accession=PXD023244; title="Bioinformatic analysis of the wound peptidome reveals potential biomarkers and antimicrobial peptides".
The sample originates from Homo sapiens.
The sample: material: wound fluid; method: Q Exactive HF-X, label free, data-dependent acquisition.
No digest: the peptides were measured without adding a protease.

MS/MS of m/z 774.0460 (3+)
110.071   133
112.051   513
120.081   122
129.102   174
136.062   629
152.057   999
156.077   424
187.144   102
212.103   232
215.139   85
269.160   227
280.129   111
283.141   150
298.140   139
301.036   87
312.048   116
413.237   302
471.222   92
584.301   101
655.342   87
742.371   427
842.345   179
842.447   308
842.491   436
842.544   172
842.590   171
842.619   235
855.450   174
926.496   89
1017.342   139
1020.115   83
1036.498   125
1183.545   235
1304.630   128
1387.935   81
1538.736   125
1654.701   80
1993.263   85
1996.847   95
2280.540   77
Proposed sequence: LTNAVAHVDDM[+15.9949]PNALSALSDLH
Match confidence: 99%
Not ruled out: none close
Modifications: oxidation on M11
Elemental formula: C98H158N28O35S
Monoisotopic mass: 2319.1165 Da
Precursor mass error: -0.1 ppm
Intensity explained: 30%
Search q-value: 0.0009
From protein: Hemoglobin subunit alpha (HBA1, P69905)
Residues the ladder does not order: L1-T2, N3-D10, P12-N13, S19-D20
Ions assigned:
  156.077 y1
  269.160 y2
  471.222 y4
  584.301 y5
  655.342 y6
  742.371 y7
  855.450 y8
  926.496 y9
  215.139 b2
  1036.498 b10
  1183.545 b11
  187.144 a2
  283.141 int. PNA
  110.071 imm. H